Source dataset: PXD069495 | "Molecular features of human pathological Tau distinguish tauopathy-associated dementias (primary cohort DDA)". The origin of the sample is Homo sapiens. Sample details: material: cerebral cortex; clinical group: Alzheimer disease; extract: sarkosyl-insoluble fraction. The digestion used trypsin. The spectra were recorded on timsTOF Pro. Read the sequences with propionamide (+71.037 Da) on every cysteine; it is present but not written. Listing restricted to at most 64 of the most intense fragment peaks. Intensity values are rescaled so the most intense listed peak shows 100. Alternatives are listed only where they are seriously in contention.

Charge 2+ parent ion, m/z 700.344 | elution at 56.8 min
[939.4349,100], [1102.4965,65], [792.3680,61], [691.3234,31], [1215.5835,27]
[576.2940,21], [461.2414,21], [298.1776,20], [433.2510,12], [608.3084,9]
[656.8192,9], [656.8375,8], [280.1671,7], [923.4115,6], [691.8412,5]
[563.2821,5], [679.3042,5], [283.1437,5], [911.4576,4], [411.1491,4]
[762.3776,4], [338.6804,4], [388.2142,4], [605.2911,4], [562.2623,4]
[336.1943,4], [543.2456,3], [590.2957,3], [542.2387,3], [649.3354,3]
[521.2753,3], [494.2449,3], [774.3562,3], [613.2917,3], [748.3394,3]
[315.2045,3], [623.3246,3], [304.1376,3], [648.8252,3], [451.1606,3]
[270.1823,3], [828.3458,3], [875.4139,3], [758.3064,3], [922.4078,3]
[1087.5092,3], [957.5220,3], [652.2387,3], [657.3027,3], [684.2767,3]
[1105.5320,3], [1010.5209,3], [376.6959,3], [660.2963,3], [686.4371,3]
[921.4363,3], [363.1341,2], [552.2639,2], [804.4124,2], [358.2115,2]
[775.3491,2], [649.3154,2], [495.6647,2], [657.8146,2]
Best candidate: SPLYFTDCNLR, 99%
Chemical formula: C62H94N16O19S | Intensity explained: 71% | Bonds covered: 7 of 10 | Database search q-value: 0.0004 | From protein: Alpha-mannosidase 2C1 (MAN2C1, Q9NTJ4) | Protein positions: 22-32 | Residues the ladder does not order: C8-R11
Labelled peaks:
[939.4349,100] [y7], [1102.4965,65] [y8], [792.3680,61] [y6], [691.3234,31] [y5], [1215.5835,27] [y9]
[576.2940,21] [y4], [461.2414,21] [b4], [298.1776,20] [b3], [433.2510,12] [?], [608.3084,9] [b5]
[656.8192,9] [y10(2+)], [656.8375,8] [?], [280.1671,7] [b3-18], [923.4115,6] [?], [691.8412,5] [?]
[563.2821,5] [?], [679.3042,5] [?], [283.1437,5] [?], [911.4576,4] [?], [411.1491,4] [?]
[762.3776,4] [?], [338.6804,4] [?], [388.2142,4] [?], [605.2911,4] [?], [562.2623,4] [?]
[336.1943,4] [?], [543.2456,3] [y8-17(2+)], [590.2957,3] [b5-18], [542.2387,3] [?], [649.3354,3] [?]
[521.2753,3] [internal-PLYF], [494.2449,3] [?], [774.3562,3] [y6-18], [613.2917,3] [?], [748.3394,3] [?]
[315.2045,3] [?], [623.3246,3] [?], [304.1376,3] [?], [648.8252,3] [?], [451.1606,3] [?]
[270.1823,3] [a3], [828.3458,3] [?], [875.4139,3] [?], [758.3064,3] [?], [922.4078,3] [y7-17]
[1087.5092,3] [?], [957.5220,3] [?], [652.2387,3] [?], [657.3027,3] [?], [684.2767,3] [?]
[1105.5320,3] [?], [1010.5209,3] [?], [376.6959,3] [?], [660.2963,3] [?], [686.4371,3] [?]
[921.4363,3] [y7-18], [363.1341,2] [?], [552.2639,2] [?], [804.4124,2] [?], [358.2115,2] [?]
[775.3491,2] [y6-17], [649.3154,2] [?], [495.6647,2] [?], [657.8146,2] [?]